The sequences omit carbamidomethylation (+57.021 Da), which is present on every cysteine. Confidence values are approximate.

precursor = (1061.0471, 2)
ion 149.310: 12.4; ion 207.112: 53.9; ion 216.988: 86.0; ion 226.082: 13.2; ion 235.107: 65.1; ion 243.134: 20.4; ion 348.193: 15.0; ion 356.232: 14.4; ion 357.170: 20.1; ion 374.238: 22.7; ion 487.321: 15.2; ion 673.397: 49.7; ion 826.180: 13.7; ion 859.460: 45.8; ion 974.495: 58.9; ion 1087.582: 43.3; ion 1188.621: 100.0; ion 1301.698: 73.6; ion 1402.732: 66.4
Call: SFLENQTLTLDADWLQVK
Probability: 0.99
Elemental formula: C96H149N23O31
Monoisotopic mass: 2120.0790 Da
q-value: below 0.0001
Protein's organism: Streptococcus mutans
Measured neutral mass: 2120.080 Da
Order not fixed by the main ion series: S1-F2, E4-Q6, A12-D13, Q16-K18
Ions assigned:
- 207.112: a2
- 235.107: b2
- 243.134: int(LE)
- 348.193: b3
- 374.238: y3
- 487.321: y4
- 673.397: y5
- 859.460: y7
- 974.495: y8
- 1087.582: y9
- 1188.621: y10
- 1301.698: y11
- 1402.732: y12

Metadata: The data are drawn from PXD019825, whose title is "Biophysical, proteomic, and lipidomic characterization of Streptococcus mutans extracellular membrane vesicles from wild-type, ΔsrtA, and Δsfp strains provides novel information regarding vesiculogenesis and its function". Species of origin: Streptococcus mutans serotype C. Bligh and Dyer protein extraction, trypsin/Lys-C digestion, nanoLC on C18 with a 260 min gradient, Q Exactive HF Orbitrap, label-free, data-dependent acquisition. Sample conditions: material: cytoplasmic membrane; medium: Terleckyj defined medium; genotype: sfp deletion. Proteins were digested with trypsin. Mass spectrometer: Q Exactive HF.